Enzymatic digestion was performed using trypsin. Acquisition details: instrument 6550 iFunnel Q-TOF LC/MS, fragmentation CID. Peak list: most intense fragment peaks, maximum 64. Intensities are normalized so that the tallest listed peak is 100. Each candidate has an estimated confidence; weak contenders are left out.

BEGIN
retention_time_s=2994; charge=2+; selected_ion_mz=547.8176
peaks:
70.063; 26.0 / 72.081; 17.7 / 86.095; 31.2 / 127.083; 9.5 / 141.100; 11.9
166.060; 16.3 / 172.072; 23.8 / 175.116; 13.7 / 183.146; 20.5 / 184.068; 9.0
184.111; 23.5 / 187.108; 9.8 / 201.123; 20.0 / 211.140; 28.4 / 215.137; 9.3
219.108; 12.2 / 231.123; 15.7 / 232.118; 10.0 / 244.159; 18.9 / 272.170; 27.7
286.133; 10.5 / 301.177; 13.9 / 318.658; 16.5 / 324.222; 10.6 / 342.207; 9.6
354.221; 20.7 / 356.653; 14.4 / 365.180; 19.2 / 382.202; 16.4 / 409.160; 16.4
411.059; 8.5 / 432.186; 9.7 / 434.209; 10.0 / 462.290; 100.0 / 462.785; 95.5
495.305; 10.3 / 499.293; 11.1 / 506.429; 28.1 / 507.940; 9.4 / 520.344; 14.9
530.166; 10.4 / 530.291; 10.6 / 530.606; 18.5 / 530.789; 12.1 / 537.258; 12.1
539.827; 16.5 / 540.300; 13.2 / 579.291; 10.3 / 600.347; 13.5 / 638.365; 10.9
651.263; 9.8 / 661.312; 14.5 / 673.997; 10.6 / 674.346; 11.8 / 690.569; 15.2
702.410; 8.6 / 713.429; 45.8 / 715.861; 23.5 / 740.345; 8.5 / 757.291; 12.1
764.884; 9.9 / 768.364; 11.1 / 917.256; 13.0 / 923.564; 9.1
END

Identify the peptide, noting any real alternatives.
GNPIITNLPR [0.99]

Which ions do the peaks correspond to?
ion	m/z
y(8)++	462.290
y(6)	713.429
imm. L/I	86.095
y(2)	272.170
imm. P	70.063
b(2)	172.072
b(4)-NH3	365.180
b(4)	382.202
y(1)	175.116
y(5)	600.347
y(4)	499.293
y(8)	923.564

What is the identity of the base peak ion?
Assignment for m/z 462.290: y(8)++, i.e. the last 8 residues (PIITNLPR), charge 2+.

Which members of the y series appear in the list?
y1, y2, y4, y5, y6 and y8.

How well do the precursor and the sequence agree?
The calculated m/z equals 547.8195; accordingly, the error equals -3.4 ppm.